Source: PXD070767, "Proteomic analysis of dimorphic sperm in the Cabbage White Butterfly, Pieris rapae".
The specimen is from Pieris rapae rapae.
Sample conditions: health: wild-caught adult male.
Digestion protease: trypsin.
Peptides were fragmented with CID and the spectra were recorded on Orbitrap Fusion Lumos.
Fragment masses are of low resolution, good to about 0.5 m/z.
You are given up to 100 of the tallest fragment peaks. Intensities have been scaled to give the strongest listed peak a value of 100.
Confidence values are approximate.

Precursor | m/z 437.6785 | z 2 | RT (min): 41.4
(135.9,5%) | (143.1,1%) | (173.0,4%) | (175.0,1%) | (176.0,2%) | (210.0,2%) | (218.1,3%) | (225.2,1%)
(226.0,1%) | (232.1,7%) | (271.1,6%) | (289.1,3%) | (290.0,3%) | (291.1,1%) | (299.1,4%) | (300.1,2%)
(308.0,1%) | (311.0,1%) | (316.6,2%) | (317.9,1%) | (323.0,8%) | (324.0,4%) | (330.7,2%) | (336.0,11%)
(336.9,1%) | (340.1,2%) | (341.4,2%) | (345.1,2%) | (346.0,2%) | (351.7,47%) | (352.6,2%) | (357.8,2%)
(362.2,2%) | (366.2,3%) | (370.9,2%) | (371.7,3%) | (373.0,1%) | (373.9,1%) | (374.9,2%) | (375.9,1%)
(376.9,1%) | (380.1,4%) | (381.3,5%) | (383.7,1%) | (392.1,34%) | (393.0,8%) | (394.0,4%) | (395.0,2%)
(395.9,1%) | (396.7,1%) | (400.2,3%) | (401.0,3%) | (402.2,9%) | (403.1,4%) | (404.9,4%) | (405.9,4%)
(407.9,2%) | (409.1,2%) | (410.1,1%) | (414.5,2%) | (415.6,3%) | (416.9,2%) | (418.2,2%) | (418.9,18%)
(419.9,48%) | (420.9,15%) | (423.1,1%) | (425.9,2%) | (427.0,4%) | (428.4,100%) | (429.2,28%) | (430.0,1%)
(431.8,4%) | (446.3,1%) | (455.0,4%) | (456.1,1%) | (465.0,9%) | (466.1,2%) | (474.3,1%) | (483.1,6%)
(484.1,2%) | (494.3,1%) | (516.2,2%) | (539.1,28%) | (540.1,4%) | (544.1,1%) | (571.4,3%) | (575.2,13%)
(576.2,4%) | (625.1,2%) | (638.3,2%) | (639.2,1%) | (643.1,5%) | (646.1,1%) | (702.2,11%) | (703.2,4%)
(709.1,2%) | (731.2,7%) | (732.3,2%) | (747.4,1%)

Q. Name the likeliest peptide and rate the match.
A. GDYFC[Carbamidomethyl]GR
Chance of being right: 0.99

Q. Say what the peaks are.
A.
ion	m/z
precursor-18(2+)	428.4
y5(2+)	351.7
y3	392.1
y4	539.1
b3	336.0
y5	702.2
b4-18	465.0
y3+i	393.0
y2	232.1
b4	483.1
immonium Y	135.9
b5	643.1
y4+i	540.1
y5+i	703.2
b2	173.0
b5-18	625.1
b4-18+i	466.1
b4+i	484.1

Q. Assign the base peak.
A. The peak at m/z 428.4 belongs to precursor-18(2+), i.e. the whole peptide after loss of water.

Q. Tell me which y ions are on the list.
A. y2, y3, y4 and y5.

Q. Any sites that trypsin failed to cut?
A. No missed sites.

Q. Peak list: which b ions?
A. b2, b3, b4 and b5.